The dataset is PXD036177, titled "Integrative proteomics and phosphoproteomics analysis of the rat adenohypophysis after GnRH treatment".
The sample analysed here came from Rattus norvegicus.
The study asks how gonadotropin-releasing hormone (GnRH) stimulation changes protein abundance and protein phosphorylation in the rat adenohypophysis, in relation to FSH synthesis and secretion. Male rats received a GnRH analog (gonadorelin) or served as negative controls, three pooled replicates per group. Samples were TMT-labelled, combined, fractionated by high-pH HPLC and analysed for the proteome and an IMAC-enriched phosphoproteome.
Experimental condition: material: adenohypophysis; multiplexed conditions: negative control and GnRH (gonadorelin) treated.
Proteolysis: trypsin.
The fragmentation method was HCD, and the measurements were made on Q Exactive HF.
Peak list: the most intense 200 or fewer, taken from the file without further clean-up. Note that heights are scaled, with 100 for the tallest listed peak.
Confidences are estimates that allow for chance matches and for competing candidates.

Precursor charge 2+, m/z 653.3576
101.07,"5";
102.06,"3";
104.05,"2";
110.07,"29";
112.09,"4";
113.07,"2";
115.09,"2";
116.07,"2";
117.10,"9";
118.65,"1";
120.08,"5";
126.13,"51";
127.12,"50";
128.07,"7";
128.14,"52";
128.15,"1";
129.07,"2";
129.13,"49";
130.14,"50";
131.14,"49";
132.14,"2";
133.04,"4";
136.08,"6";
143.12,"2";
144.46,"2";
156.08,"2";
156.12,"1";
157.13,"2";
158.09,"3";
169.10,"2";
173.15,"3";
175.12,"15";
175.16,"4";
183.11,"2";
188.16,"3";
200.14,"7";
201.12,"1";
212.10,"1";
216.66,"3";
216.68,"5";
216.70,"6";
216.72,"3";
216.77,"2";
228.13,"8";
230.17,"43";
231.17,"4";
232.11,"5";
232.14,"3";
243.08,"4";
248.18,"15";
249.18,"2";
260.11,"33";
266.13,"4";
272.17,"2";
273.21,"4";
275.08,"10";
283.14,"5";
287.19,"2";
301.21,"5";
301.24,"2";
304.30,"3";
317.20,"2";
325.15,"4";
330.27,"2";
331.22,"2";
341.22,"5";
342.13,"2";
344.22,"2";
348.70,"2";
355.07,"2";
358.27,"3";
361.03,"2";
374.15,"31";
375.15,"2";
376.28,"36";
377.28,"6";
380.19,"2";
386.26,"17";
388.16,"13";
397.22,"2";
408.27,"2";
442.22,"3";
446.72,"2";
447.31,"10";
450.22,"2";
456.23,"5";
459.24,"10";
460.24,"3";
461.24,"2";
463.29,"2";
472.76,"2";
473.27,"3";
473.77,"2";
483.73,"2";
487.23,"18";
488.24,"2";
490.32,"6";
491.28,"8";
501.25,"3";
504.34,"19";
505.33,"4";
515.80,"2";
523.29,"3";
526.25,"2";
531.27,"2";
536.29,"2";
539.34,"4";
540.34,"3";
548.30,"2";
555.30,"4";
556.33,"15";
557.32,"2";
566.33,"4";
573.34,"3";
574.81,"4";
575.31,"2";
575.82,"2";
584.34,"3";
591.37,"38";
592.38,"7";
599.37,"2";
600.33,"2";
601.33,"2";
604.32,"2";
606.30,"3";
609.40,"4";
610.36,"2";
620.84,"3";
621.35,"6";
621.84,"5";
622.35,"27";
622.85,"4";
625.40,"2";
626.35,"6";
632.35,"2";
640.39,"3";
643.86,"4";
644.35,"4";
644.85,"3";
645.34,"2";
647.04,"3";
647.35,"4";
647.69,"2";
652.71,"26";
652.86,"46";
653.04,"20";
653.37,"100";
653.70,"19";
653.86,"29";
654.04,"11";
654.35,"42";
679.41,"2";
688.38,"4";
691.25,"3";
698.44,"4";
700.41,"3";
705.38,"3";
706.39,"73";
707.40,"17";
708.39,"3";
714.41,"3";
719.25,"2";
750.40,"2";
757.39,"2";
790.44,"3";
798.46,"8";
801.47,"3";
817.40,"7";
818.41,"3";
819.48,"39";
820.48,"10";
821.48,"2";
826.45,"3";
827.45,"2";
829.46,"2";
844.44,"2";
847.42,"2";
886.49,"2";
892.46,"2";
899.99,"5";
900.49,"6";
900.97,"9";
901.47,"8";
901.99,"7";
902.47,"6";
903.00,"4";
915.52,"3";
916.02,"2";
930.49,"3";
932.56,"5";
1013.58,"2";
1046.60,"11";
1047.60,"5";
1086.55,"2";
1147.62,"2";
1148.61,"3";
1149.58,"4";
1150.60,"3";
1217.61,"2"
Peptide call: VC(cam)NLIDSGAK(tmt) (confident, 99%)
Mods: carbamidomethylation on C2 and a TMT 6/10/11-plex tag on K10; Formula: C52[13C]4H97N14[15N]O18S; Calculated monoisotopic mass: 1304.6961 Da; Precursor mass error: +3.5 ppm; Bonds covered: 8 of 9; Protein: Methylmalonate-semialdehyde/malonate-semialdehyde dehydrogenase [acylating], mitochondrial (Aldh6a1, Q02253); Precursor neutral mass: 1304.701 Da; Order taken from the database: V1-C2
Ions assigned:
126.13 → reporter
127.12 → reporter
128.14 → reporter
129.13 → reporter
130.14 → reporter
131.14 → reporter
132.14 → reporter iso1
133.04 → imm. C(cam)
230.17 → whole tag
231.17 → whole tag iso1
232.11 → a2
260.11 → b2
341.22 → int. NLI
358.27 → y1-H2O
374.15 → b3
375.15 → b3 iso1
376.28 → y1
377.28 → y1 iso1
388.16 → int. C(cam)NL
447.31 → y2
459.24 → a4
460.24 → a4 iso1
487.23 → b4
488.24 → b4 iso1
501.25 → int. C(cam)NLI
504.34 → y3
591.37 → y4
592.38 → y4 iso1
644.35 → p-H2O++
644.85 → p-H2O++ iso1
688.38 → y5-H2O
706.39 → y5
707.40 → y5 iso1
801.47 → y6-H2O
819.48 → y6
820.48 → y6 iso1
821.48 → y6 iso2
932.56 → y7
1046.60 → y8
1047.60 → y8 iso1